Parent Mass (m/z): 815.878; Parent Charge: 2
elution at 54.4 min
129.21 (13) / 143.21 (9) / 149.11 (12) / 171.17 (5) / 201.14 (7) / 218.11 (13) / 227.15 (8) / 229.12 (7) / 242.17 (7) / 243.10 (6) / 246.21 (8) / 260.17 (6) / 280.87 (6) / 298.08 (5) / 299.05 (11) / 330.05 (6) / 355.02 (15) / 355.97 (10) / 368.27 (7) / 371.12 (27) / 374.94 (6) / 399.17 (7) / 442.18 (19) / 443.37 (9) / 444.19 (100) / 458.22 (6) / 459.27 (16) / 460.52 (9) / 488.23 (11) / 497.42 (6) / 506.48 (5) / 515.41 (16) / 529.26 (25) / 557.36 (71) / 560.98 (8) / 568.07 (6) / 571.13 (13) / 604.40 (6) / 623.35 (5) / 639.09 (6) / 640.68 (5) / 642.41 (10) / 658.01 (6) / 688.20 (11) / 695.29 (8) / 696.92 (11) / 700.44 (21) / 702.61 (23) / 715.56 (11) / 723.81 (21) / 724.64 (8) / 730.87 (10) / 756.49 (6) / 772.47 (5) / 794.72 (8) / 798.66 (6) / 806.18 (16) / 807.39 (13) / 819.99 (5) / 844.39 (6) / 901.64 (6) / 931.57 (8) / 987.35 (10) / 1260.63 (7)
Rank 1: [Carbamyl]-VVEAEESEEAAPEAK (0.90)
Formula: C67H107N17O30 | Bond coverage: 11 of 14 | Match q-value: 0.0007 | Protein match: RNA polymerase sigma factor RpoD (rpoD, A0A2N9AYB8) | Location: 77-91 | Protein's organism: Methylorubrum extorquens | Order taken from the database: E9-A10, P12-E13, A14-K15
Peak assignments:
y1-H2O 129.21
b1 143.21
y2-NH3 201.14
y2 218.11
b2 242.17
y3-NH3 330.05
b3 371.12
b4 442.18
y4 444.19
y5 515.41
b5 571.13
y13++ 695.29
b6 700.44
y7 715.56
y8 844.39
y9 931.57
y12 1260.63

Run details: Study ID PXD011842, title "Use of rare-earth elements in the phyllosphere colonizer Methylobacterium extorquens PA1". Derived from Methylorubrum extorquens PA1. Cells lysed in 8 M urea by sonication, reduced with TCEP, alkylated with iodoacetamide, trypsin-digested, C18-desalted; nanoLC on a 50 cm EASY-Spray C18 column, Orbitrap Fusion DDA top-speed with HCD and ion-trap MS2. The sample: strain: PA1; material: bacterial cells. enzyme=trypsin. Fragment spectra were generated by HCD and measured on Orbitrap Fusion. Fragment tolerance: 0.5 m/z.